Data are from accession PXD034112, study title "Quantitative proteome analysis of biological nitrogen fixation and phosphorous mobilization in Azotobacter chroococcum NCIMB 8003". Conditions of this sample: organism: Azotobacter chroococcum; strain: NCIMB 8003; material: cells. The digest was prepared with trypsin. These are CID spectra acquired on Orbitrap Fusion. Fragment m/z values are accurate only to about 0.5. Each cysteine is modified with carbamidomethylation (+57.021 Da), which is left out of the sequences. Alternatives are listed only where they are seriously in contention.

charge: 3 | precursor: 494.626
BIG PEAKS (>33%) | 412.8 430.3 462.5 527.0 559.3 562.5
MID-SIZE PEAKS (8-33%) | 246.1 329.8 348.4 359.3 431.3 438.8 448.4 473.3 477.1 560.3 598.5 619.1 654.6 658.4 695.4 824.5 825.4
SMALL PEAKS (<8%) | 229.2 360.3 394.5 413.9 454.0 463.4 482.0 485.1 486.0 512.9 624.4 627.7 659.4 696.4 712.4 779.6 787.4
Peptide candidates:
1. SARVPLAEVEALAR, 0.99
Chemical formula: C64H112N20O20
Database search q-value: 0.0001
Matched peaks: 246.1: y2, 359.3: y3, 430.3: y4, 559.3: y5, 658.4: y6, 329.8: y6++, 787.4: y7, 394.5: y7++, 624.4: b6, 695.4: b7, 348.4: b7++, 824.5: b8, 412.8: b8++, 462.5: b9++, 527.0: b10++, 562.5: b11++, 619.1: b12++, 654.6: b13++, 229.2: y2-NH3, 360.3: y3 iso1, 431.3: y4 iso1, 560.3: y5 iso1, 659.4: y6 iso1, 696.4: b7 iso1, 825.4: b8 iso1